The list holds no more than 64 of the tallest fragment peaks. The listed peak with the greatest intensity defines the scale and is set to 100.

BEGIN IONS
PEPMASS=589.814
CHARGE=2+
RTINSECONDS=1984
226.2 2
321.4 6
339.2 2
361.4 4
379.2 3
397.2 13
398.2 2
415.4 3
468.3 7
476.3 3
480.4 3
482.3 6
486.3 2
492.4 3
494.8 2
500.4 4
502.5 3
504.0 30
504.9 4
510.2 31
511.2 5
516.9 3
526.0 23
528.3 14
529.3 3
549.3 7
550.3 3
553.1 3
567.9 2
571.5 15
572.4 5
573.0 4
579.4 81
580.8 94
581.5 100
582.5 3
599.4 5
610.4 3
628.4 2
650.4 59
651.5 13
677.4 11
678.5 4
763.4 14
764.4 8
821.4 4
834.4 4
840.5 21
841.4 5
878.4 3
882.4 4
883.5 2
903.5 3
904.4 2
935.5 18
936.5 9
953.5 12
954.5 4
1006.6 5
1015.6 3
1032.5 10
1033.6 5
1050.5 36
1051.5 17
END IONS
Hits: {"EITALAPSTM(ox)K at M+1": "probable, 90%", "KPIYTNWEK": "unlikely, 5%"}
Intensity explained: 35%; Bond coverage: 6 of 10; Precursor neutral mass: 1177.613 Da (M+1 peak)
Marked peaks under the best match:
y5 579.4
y6 650.4
y9 935.5
a6 571.5
b5 528.3
y7 763.4
b4-H2O 397.2
y6 13C 651.5
y9 13C 936.5
y7 13C 764.4
y9 2+ 468.3
y4 482.3
b6 599.4
y8 834.4
b5 13C 529.3
b4 415.4

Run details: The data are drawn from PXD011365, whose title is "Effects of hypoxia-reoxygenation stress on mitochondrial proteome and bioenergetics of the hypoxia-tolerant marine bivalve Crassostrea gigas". The sample is from Magallana gigas. Conditions of this sample: material: gill mitochondria. The digestion used trypsin. Fragmentation by CID. Fragments were measured at unit resolution, so match them within 0.5 m/z.